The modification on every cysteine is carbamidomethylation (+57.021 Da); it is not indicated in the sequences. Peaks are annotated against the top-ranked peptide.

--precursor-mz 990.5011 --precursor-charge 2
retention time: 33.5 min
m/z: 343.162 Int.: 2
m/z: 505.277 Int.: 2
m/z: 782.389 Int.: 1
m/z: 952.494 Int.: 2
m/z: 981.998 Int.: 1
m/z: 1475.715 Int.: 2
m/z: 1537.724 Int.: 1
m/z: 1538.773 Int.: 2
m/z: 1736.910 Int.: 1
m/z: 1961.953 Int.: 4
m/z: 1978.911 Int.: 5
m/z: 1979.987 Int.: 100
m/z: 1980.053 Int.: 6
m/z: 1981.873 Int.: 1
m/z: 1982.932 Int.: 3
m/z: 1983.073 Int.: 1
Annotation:
m/z 505.277: y4
m/z 782.389: y6 +NY
m/z 952.494: y8 +GI
m/z 1538.773: y13
m/z 1736.910: y15 +VV
m/z 343.162: b3 +NEV
m/z 1475.715: b13
m/z 1979.987: precursor
Best match: NEVVKQNTDGINYLMNK
Assignment confidence: high
Modified residues: none
Calculated mass: 1978.9782 Da
Precursor error: +4.8 ppm
Share of listed intensity explained: 82%
Protein match: Dihydrolipoyl dehydrogenase (lpdA, A0A3M7TIV1)
Position in protein: 89-105
Neutral mass: 1978.988 Da
Order not fixed by the main ion series: N1-E2, K5-D9, G10-I11, N12-Y13, L14-K17

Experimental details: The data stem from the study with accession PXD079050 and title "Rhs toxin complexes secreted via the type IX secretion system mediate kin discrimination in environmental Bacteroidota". Sample species: Chryseobacterium nematophagum. Sample details: material: culture supernatant (secreted proteins); time: overnight culture; extract: TCA precipitation. Enzyme used for proteolysis: trypsin. Acquired on timsTOF HT.